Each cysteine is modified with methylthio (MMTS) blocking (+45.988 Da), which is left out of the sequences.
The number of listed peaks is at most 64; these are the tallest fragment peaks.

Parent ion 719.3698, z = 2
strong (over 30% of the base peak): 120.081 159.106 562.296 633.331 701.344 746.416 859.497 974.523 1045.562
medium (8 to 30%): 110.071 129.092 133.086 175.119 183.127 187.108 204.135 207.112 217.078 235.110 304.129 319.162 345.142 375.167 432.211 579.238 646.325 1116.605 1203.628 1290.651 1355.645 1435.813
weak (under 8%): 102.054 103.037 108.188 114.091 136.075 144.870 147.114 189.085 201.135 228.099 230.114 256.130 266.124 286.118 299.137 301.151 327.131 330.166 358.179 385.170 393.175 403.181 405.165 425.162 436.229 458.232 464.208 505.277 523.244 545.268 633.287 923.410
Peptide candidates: {"FSSAADILAGTSAAR": 0.99}
Modifications: none; Molecular formula: C61H100N18O22; Calculated mass: 1436.7260 Da; Intensity explained: 59%; Bonds covered: 11 of 14; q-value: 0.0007; Protein match: 28 kDa heat/acid-stable phosphoprotein-like protein (MUSE7, Q9FNM0); Protein positions: 16-30; Measured neutral mass: 1436.725 Da; Residues whose order the peaks leave open: T11-A14
Interpreted peaks: 120.08 = F immonium, 175.12 = y1, 189.09 = int(TS), 207.11 = a2, 230.11 = int(SAA), 235.11 = b2, 304.13 = b3-H2O, 345.14 = int(SAAD), 375.17 = b4-H2O, 393.18 = b4, 464.21 = b5, 505.28 = y5, 545.27 = y6-NH3, 562.30 = y6, 579.24 = b6, 633.33 = y7, 746.42 = y8, 859.50 = y9, 974.52 = y10, 1045.56 = y11, 1116.61 = y12, 1203.63 = y13, 1290.65 = y14

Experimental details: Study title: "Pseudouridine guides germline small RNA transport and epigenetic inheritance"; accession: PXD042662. Sample species: Arabidopsis thaliana. The sample: extract: anti-GFP immunoprecipitation. Peptides were produced with trypsin as the protease. Recorded on Orbitrap Exploris 480.